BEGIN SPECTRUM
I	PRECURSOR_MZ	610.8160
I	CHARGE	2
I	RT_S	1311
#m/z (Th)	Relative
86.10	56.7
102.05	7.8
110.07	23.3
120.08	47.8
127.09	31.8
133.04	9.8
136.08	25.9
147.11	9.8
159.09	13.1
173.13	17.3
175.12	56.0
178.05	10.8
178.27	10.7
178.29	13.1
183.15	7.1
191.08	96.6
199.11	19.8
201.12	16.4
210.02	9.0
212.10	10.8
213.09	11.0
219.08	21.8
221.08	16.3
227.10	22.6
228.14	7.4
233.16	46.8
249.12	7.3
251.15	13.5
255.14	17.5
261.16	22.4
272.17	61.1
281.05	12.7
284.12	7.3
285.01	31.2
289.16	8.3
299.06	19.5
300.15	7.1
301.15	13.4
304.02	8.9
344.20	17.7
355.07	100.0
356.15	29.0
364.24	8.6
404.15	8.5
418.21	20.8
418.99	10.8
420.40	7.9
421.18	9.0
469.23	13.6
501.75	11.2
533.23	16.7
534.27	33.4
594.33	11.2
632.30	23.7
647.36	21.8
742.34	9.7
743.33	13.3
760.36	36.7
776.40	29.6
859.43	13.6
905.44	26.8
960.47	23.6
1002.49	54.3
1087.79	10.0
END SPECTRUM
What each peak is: 86.10 [immonium L/I], 175.12 [y1+], 120.08 [immonium F], 233.16 [a2+], 760.36 [y6+], 632.30 [y5+], 960.47 [y8+], 261.16 [b2+], 418.21 [y3+], 344.20 [b3-H2O+], 533.23 [y4+], 859.43 [y7+], 743.33 [y6-NH3+], 742.34 [y6-H2O+], 289.16 [y2+], 102.05 [immonium E]
Suggested sequence: IFTVQVDENR
Confidence in the match: very strong, 99%
Calculated monoisotopic mass: 1219.6197 Da; Precursor error: -1.8 ppm; Share of listed intensity explained: 30%; Bonds covered: 8 of 9; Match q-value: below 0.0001; Measured neutral mass: 1219.617 Da

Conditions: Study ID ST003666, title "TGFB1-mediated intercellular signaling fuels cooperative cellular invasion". The sample analysed here came from Homo sapiens. Conditioned media from leader and follower cultures; label-free LC-MS/MS proteomics on Orbitrap Fusion Lumos, searched against human UniProtKB/Swiss-Prot. Experimental condition: material: conditioned medium; strain: follower subpopulation. Protease for the digest: trypsin. Mass spectrometer Thermo Orbitrap Fusion Lumos Tribrid, fragmentation HCD.